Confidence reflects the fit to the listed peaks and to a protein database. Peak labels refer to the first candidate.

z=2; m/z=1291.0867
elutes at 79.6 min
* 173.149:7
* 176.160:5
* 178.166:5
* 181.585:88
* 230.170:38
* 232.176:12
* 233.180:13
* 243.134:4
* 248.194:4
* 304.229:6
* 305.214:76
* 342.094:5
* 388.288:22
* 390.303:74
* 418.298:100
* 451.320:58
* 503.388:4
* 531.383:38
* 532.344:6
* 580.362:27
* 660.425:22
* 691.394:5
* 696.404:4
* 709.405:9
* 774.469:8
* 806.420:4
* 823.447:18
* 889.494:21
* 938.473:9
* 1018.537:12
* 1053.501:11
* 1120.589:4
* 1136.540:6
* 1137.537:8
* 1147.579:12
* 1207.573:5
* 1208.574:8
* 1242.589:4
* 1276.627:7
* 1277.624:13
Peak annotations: 451.320: y1; 580.362: y2; 709.405: y3; 823.447: y4; 938.473: y5; 1053.501: y6; 418.298: b1; 531.383: b2; 660.425: b3; 774.469: b4; 889.494: b5; 1018.537: b6; 1147.579: b7; 1276.627: b8; 691.394: y3-H2O; 806.420: y4-NH3; 1136.540: y7-H3PO4; 1207.573: y8-H3PO4; 390.303: a1; 503.388: a2; 243.134: LE internal; 305.214: cleaved tag; 1137.537: y7-H3PO4 isotope
Candidate sequences: {"(+304.21)-ILENDEEEAT(+79.97)DDNEEK(+304.21)": "99%"}
Precursor mass error: -1.0 ppm; Intensity explained: 69%; Cleavages seen: 14 of 15; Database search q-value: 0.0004; Source protein: Kelch domain-containing protein, putative (PF3D7_1468100, Q8IKF6); Position in protein: 2496-2511; Precursor neutral mass: 2580.159 Da

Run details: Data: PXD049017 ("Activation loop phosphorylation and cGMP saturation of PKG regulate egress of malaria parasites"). The biological source of the sample is Plasmodium falciparum 3D7. Experimental condition: strain: 3D7; material: schizonts; treatment: compound 2 for 2 h then washout for 15 min; extract: phosphopeptides (SMOAC TiO2 and Fe-NTA), high pH reversed-phase fraction; tmt mix: PKG-GFP control, pkg T695A and pkg T695E lines (rapamycin treated), 3 biological x 2 technical replicates; fraction: 4. Proteolysis was carried out with trypsin. Mass spectrometer Orbitrap Eclipse, fragmentation HCD.